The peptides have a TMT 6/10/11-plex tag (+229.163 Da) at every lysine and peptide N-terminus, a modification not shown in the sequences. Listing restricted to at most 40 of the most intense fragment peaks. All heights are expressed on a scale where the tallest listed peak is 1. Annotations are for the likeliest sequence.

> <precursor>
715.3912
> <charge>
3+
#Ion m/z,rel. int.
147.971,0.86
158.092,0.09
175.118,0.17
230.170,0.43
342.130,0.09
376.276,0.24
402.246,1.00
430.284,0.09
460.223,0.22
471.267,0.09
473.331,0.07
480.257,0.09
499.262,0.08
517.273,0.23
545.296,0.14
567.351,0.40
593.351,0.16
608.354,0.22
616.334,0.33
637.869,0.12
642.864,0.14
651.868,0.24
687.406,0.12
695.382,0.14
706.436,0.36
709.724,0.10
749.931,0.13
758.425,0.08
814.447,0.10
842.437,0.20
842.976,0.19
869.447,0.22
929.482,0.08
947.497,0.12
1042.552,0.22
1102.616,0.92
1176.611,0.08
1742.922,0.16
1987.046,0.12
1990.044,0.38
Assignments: 175.118: y1 +R | 402.246: y4 +GGL | 517.273: y5 +N(+0.98) | 842.437: y8 +PVE | 1042.552: y10 +LS | 842.976: y14++ | 460.223: b2 +DD | 1102.616: b6 | 608.354: b7++ +L | 651.868: b8++ +S | 749.931: b10++ +PV | 814.447: b11++ +E | 1742.922: b12 +N(+0.98) | 158.092: y1-NH3 | 642.864: b8-H2O++ | 230.170: intact tag
Proposed peptides:
- DDGKLDLSPVEN(+0.98)GGLR	99%
Error: -0.4 ppm
Matched intensity: 51%
Source protein: Serine/threonine-protein kinase VRK1 (VRK1, A0A8C0PL16)
Observed mass: 2143.152 Da
Order not fixed by the main ion series: D1-D2, G3-D6, P9-V10, G13-L15

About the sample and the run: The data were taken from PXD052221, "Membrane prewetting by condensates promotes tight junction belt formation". Sampled organism(s): Canis lupus familiaris. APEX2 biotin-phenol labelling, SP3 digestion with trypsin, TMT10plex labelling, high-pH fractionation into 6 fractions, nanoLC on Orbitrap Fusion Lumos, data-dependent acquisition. Sample details: strain: MDCK-II. The protease here was trypsin. The measurements were made on Orbitrap Fusion Lumos.